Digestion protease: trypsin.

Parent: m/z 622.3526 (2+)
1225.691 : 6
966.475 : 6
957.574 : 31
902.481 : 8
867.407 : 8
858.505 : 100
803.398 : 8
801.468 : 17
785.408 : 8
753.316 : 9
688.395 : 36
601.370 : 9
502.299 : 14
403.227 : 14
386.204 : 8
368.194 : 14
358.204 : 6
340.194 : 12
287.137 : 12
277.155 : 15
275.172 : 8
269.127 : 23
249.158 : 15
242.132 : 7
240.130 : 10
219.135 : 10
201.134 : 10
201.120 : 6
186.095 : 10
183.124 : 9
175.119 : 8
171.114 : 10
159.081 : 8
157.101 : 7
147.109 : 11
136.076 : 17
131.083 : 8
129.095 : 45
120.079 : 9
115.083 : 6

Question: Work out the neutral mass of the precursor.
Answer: Applying (m/z − 1.00728) × 2 yields 1242.691 Da.

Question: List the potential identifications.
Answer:
  GAGTVGLSVVQGAK	0.99

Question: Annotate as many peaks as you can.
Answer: 275.172 y3 +GAK, 403.227 y4 +Q, 502.299 y5 +V, 601.370 y6 +V, 688.395 y7 +S, 858.505 y9 +GL, 957.574 y10 +V, 287.137 b4, 386.204 b5 +V, 201.120 y2-NH3, 269.127 b4-H2O, 368.194 b5-H2O, 171.114 internal-GL

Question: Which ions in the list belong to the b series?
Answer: b4 and b5.

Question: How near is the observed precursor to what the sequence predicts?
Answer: Against the calculated m/z of 622.3539, the error is -2.1 ppm.

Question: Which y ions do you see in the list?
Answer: y3, y4, y5, y6, y7, y9 and y10.